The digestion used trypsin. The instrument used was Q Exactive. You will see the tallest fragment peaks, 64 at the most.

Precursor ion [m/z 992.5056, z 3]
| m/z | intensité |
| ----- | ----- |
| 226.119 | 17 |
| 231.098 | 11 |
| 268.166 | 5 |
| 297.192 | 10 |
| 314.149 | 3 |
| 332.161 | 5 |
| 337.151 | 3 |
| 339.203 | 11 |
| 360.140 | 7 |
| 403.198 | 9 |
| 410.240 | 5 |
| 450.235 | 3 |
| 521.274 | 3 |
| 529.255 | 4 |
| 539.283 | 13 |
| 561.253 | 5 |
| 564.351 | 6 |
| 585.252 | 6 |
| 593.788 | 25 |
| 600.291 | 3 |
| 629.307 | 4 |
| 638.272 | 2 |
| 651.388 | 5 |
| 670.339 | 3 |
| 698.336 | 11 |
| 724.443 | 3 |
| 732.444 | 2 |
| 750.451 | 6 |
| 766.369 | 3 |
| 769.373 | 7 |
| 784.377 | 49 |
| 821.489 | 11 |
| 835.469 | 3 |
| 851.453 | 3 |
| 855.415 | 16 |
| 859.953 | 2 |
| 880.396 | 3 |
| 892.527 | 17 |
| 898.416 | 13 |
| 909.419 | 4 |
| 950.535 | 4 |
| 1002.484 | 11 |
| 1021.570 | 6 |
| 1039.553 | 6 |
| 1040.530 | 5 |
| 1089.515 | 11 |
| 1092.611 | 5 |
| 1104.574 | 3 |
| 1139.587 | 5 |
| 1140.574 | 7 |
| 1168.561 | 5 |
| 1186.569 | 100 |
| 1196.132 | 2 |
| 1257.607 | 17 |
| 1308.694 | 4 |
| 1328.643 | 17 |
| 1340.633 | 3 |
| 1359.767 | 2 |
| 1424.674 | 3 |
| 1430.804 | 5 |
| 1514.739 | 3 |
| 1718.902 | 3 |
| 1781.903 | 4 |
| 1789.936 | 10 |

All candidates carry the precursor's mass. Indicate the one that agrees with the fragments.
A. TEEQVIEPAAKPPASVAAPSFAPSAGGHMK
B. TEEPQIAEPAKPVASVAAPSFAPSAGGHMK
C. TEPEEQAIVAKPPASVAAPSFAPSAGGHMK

TEEPQIAEPAKPVASVAAPSFAPSAGGHMK, choice B.

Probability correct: 0.99
Fragment assignments: 226.119 (int. PQ) | 231.098 (b2) | 268.166 (int. PVA) | 297.192 (int. PAK) | 314.149 (int. PSF-H2O) | 332.161 (int. PSF) | 339.203 (int. PQI) | 360.140 (b3) | 403.198 (int. APSF) | 410.240 (int. PQIA) | 529.255 (y5) | 539.283 (int. PQIAE) | 564.351 (int. PAKPVA) | 585.252 (b5) | 593.788 (y12²⁺) | 600.291 (y6) | 629.307 (y13²⁺) | 670.339 (a6) | 698.336 (b6) | 766.369 (y8-H2O) | 769.373 (b7) | 784.377 (y8) | 855.415 (y9) | 859.953 (b17²⁺) | 898.416 (b8) | 1002.484 (y10) | 1039.553 (y22²⁺) | 1089.515 (y11) | 1139.587 (y24²⁺) | 1168.561 (y12-H2O) | 1186.569 (y12) | 1196.132 (y25²⁺) | 1257.607 (y13) | 1308.694 (y27²⁺) | 1328.643 (y14) | 1514.739 (y16) | 1718.902 (b17) | 1781.903 (y19) | 1789.936 (b18)